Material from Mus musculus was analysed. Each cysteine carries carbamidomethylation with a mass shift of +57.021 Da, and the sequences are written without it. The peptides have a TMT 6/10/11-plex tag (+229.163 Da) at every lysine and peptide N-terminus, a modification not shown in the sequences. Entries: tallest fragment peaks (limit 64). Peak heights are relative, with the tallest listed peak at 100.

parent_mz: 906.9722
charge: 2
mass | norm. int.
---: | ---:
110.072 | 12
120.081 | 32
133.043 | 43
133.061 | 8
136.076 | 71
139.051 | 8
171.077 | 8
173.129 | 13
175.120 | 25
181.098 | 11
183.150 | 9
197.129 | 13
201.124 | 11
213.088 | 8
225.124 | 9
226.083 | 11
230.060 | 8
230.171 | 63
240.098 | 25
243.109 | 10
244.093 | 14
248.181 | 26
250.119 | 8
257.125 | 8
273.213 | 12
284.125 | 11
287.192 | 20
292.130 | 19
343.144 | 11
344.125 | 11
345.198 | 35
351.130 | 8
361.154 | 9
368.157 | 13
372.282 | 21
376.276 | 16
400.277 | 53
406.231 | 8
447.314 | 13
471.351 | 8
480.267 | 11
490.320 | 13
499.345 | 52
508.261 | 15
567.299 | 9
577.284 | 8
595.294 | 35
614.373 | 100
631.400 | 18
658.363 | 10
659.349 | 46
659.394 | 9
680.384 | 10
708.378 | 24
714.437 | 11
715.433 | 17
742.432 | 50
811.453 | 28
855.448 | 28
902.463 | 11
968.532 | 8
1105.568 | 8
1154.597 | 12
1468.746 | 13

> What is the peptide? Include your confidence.
N[Deamidated]YSIFLADINQER (very high, 99%)

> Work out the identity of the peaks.
y1: 175.120
y5: 659.349
y9: 1105.568
y12: 1468.746
b1: 345.198
b2: 508.261
b3: 595.294
b4: 708.378
b5: 855.448
b6: 968.532
b8: 1154.597
b3-18: 577.284
a2: 480.267
a3: 567.299
a4: 680.384
immonium F: 120.081
immonium Y: 136.076
tag ion: 230.171

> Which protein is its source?
Palmitoyl-protein thioesterase 1 (Ppt1, O88531), residues 197 to 209.